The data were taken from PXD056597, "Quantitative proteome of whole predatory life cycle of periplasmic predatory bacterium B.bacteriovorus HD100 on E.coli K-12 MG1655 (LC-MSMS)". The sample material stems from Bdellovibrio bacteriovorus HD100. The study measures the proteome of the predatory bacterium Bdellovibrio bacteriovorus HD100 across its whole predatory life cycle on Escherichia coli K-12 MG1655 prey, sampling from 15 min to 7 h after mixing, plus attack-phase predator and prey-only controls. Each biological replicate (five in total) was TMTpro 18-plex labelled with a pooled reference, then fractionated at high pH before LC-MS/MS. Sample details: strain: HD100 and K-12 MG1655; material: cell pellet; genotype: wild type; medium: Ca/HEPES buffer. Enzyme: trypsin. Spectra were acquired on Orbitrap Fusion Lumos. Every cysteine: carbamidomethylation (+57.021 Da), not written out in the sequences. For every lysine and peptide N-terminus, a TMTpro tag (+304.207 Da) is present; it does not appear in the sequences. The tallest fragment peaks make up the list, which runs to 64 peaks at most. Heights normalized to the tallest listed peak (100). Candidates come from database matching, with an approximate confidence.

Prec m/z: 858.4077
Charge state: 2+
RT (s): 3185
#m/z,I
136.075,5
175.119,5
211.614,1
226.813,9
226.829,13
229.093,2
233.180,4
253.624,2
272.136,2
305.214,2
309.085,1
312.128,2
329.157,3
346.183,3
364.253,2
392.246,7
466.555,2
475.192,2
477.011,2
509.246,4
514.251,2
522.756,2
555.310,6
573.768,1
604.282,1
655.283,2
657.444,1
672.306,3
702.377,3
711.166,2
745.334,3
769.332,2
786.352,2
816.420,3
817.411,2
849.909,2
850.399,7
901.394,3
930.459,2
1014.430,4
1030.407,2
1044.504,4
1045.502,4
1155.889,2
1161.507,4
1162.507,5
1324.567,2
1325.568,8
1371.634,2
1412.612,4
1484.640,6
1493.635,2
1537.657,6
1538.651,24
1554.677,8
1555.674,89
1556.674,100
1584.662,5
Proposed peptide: SYFNNNYYGNR (prob. 99%)
Modified residues: only the fixed ones; Formula: C71[13C]7H107N19[15N]2O23; Calculated monoisotopic mass: 1714.8024 Da; Mass error: -0.9 ppm; Matched intensity: 20%; Bonds covered: 9 of 10; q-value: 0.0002; Organism: Bdellovibrio bacteriovorus; Neutral mass: 1714.801 Da; Order taken from the database: G9-N10
Annotation:
  175.119 y1
  346.183 y3
  509.246 y4
  672.306 y5
  786.352 y6
  1014.430 y8
  1161.507 y9
  1324.567 y10
  392.246 b1
  555.310 b2
  702.377 b3
  816.420 b4
  930.459 b5
  1044.504 b6
  272.136 y2-NH3
  329.157 y3-NH3
  655.283 y5-NH3
  769.332 y6-NH3
  364.253 a1
  136.075 imm Y
  305.214 whole tag
  1045.502 b6 M+1
  1162.507 y9 M+1